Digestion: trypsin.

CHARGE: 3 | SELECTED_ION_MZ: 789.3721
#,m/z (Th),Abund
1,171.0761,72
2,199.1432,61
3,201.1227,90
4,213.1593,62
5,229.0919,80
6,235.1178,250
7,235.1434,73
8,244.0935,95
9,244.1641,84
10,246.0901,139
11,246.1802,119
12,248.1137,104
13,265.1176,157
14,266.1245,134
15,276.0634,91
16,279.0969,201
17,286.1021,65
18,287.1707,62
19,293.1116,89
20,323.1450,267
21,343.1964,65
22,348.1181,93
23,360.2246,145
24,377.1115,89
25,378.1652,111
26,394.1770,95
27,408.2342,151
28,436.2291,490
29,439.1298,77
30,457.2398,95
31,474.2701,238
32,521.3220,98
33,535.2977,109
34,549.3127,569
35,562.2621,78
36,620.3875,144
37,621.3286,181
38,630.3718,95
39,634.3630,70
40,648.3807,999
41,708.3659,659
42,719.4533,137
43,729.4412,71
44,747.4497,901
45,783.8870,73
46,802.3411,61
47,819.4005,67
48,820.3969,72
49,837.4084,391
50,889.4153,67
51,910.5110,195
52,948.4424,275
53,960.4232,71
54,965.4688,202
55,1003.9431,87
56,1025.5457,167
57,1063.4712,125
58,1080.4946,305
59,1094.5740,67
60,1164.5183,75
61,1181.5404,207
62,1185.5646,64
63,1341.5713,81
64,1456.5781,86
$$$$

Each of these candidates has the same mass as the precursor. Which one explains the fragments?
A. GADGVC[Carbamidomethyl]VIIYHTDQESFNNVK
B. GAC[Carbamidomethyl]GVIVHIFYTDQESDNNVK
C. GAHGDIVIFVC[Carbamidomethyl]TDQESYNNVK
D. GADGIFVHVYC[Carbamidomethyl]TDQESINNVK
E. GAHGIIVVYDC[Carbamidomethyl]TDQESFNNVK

Which one? E, GAHGIIVVYDC[Carbamidomethyl]TDQESFNNVK. Number of matched b and y ions: 12 for A, 5 for B, 7 for C, 5 for D and 20 for E.

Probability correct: 0.99
Peak annotations: 199.14 int(VV); 213.16 int(IV); 229.09 int(NN); 244.09 int(DQ); 246.18 y2+; 248.11 b3-H2O+; 266.12 b3+; 276.06 int(DC[Carbamidomethyl]); 279.10 int(YD); 323.15 b4+; 343.20 y3-NH3+; 360.22 y3+; 377.11 int(DC[Carbamidomethyl]T); 378.17 int(VYD); 408.23 a5+; 436.23 b5+; 439.13 int(YDC[Carbamidomethyl]); 457.24 y4-NH3+; 474.27 y4+; 521.32 a6+; 549.31 b6+; 620.39 a7+; 621.33 y5+; 630.37 b7-H2O+; 648.38 b7+; 708.37 y6+; 719.45 a8+; 729.44 b8-H2O+; 747.45 b8+; 819.40 y7-H2O+; 837.41 y7+; 910.51 b9+; 948.44 y8-NH3+; 965.47 y8+; 1003.94 b18++; 1025.55 b10+; 1063.47 y9-NH3+; 1080.49 y9+; 1164.52 y10-NH3+; 1181.54 y10+; 1185.56 b11+; 1341.57 y11+